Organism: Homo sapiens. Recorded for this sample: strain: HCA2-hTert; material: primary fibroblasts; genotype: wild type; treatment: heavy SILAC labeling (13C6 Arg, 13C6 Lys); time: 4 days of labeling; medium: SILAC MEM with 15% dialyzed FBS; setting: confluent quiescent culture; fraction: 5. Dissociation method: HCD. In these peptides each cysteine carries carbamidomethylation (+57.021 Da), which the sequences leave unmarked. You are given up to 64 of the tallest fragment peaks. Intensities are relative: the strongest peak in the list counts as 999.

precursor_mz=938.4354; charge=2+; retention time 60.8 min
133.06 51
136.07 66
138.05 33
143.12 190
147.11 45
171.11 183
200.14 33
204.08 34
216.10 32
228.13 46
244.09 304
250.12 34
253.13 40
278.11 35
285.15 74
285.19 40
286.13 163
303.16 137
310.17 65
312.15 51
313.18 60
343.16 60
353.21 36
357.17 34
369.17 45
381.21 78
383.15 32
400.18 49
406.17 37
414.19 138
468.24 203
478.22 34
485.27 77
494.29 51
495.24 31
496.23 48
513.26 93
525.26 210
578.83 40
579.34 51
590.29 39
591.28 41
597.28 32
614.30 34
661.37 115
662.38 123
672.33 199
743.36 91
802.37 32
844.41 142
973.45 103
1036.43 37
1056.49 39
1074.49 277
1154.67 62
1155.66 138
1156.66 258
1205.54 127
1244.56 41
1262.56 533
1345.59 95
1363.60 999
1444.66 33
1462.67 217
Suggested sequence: GLDQVTGMTETAFGSAYK
Confidence: 99%
Modifications: none
Formula: C81H126N20O29S
Theoretical neutral mass: 1874.8720 Da
Explained intensity: 74%
Bond coverage: 16 of 17
Protein match: Myosin-10 (MYH10, P35580)
Residues: 627-644
Neutral mass: 1874.856 Da
Peak assignments: 1363.60 y(13) | 1262.56 y(12) | 244.09 int DQ | 1074.49 y(10) | 1462.67 y(14) | 525.26 y(5) | 468.24 y(4) | 672.33 y(6) | 143.12 a(2) | 171.11 b(2) | 286.13 b(3) | 844.41 y(8) | 414.19 b(4) | 1205.54 y(11) | 973.45 y(9) | 1345.59 y(13)-H2O | 513.26 b(5) | 743.36 y(7) | 381.21 y(3) | 485.27 a(5) | 136.07 imm(Y) | 310.17 y(2) | 343.16 int DQV | 496.23 b(5)-NH3 | 228.13 int QV | 147.11 y(1) | 1244.56 y(12)-H2O | 1056.49 y(10)-H2O | 478.22 y(9)-H2O²⁺ | 357.17 int LDQ | 614.30 b(6) | 200.14 int QV-CO | 1444.66 y(14)-H2O | 216.10 int GSA | 597.28 b(6)-NH3 | 802.37 b(8)